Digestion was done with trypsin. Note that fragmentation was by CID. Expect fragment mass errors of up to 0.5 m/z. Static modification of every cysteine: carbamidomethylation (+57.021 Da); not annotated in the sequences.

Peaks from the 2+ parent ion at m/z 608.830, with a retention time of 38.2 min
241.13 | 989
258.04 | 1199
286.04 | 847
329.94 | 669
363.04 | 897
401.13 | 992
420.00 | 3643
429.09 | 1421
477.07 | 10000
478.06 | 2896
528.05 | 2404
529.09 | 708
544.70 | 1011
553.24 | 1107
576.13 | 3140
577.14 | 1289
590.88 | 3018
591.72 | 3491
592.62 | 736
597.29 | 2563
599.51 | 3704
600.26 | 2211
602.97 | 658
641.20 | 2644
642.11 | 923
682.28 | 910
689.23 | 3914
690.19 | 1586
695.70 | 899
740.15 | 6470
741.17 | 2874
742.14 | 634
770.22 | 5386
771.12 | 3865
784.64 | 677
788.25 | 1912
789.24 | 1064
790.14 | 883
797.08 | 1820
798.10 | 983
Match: VDDVVLVGGSTR
P(correct): 99%
Mods: none
Theoretical neutral mass: 1215.6459 Da
Matched intensity: 60%
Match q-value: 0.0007
Residues the ladder does not order: V1-D3, S10-R12
Matched peaks:
241.13 | 989 <?>
258.04 | 1199 <?>
286.04 | 847 <?>
329.94 | 669 <b3>
363.04 | 897 <y3>
401.13 | 992 <?>
420.00 | 3643 <y4>
429.09 | 1421 <b4>
477.07 | 10000 <y5>
478.06 | 2896 <y5+i>
528.05 | 2404 <b5>
529.09 | 708 <b5+i>
544.70 | 1011 <?>
553.24 | 1107 <?>
576.13 | 3140 <y6>
577.14 | 1289 <y6+i>
590.88 | 3018 <?>
591.72 | 3491 <?>
592.62 | 736 <?>
597.29 | 2563 <?>
599.51 | 3704 <precursor-H2O^2>
600.26 | 2211 <?>
602.97 | 658 <?>
641.20 | 2644 <b6>
642.11 | 923 <b6+i>
682.28 | 910 <?>
689.23 | 3914 <y7>
690.19 | 1586 <y7+i>
695.70 | 899 <?>
740.15 | 6470 <b7>
741.17 | 2874 <b7+i>
742.14 | 634 <?>
770.22 | 5386 <?>
771.12 | 3865 <?>
784.64 | 677 <?>
788.25 | 1912 <y8>
789.24 | 1064 <y8+i>
790.14 | 883 <?>
797.08 | 1820 <?>
798.10 | 983 <?>